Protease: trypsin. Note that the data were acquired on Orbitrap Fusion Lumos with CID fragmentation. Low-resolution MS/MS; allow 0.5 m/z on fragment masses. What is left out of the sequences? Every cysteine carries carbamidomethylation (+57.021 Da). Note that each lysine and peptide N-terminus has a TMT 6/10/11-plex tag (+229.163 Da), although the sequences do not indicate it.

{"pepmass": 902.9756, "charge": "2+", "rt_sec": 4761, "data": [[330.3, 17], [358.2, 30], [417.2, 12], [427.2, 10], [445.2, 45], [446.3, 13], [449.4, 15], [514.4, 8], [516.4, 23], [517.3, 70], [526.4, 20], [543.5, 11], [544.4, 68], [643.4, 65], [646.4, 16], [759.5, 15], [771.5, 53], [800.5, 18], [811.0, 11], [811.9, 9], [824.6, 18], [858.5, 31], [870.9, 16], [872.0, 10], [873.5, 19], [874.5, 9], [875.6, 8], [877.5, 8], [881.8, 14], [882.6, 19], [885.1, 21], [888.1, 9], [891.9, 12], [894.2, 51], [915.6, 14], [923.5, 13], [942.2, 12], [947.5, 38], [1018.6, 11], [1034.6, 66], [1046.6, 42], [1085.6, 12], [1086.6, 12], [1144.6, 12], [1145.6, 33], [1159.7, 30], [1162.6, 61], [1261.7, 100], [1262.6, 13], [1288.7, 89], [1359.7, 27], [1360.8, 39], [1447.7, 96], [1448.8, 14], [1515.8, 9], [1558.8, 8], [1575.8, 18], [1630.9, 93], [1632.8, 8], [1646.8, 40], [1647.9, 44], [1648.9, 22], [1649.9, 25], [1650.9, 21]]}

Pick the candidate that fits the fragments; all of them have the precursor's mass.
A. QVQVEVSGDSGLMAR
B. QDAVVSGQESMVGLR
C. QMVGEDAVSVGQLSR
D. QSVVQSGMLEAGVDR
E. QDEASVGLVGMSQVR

Answer: D
b and y ion matches: 3 for A, 7 for B, 4 for C, 22 for D and 4 for E.

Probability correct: 99%
Annotation:
- a1, 330.3
- b1, 358.2
- a2, 417.2
- b2-H2O, 427.2
- b2, 445.2
- y4, 446.3
- a3, 516.4
- y5, 517.3
- b3-H2O, 526.4
- b3, 544.4
- b4, 643.4
- y6, 646.4
- y7, 759.5
- b5, 771.5
- b6, 858.5
- y8-NH3, 873.5
- y8-NH3 13C, 874.5
- precursor-H2O++, 894.2
- b7, 915.6
- y9, 947.5
- a8, 1018.6
- y10, 1034.6
- b8, 1046.6
- y11-H2O, 1144.6
- b9, 1159.7
- y11, 1162.6
- y12, 1261.7
- y12 13C, 1262.6
- b10, 1288.7
- b11, 1359.7
- y13, 1360.8
- y14, 1447.7
- y14 13C, 1448.8
- b13, 1515.8
- b14, 1630.9